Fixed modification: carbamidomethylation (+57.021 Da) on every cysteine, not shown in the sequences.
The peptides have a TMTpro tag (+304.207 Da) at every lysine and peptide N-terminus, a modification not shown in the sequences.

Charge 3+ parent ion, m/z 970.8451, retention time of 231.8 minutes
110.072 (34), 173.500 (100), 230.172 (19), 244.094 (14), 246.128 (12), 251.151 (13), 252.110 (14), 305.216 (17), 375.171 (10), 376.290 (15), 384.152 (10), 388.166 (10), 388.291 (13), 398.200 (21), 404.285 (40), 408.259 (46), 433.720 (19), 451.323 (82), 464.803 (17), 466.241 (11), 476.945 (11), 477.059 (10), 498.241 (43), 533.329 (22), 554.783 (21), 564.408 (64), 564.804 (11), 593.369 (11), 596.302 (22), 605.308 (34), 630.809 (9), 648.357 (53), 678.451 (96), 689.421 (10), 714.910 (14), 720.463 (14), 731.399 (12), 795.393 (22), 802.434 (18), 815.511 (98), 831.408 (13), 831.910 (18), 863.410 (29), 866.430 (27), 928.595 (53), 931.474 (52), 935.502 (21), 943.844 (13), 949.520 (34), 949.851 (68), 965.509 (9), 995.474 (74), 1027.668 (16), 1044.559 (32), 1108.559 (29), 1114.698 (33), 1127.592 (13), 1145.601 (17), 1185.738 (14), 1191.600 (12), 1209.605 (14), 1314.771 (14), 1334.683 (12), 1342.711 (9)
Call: VEDM(ox)AELTCLNEASVLHNLK
Probability: 0.99
Close rivals: none
Calculated mass: 2909.5124 Da; Intensity explained: 70%; Observed mass: 2909.513 Da; Stretches of unproven order: C9-L10
Ions assigned: immonium H 110.072 | internal NE 244.094 | internal LH 251.151 | internal HN 252.110 | cleaved tag 305.216 | internal LTC 375.171 | a1 376.290 | internal CLN 388.166 | b1 404.285 | y4(2+) 408.259 | y1 451.323 | y5(2+) 464.803 | b2 533.329 | y2 564.408 | y8(2+) 593.369 | b3 648.357 | y3 678.451 | y10(2+) 714.910 | b4-CH4SO 731.399 | b4 795.393 | b5-CH4SO 802.434 | y4 815.511 | b5 866.430 | y5 928.595 | b6-CH4SO 931.474 | precursor-CH4SO(3+) 949.520 | precursor-CH4SO(3+) 13C 949.851 | b6 995.474 | y6 1027.668 | b7-CH4SO 1044.559 | b7 1108.559 | y7 1114.698 | b8-CH4SO 1145.601 | y8 1185.738 | b8-H2O 1191.600 | b8 1209.605 | y9 1314.771

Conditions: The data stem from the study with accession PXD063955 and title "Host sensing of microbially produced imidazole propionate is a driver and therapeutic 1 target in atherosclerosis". The biological source of the sample is Mus musculus. Proteolysis: trypsin. MS/MS on Orbitrap Fusion, fragmentation by HCD.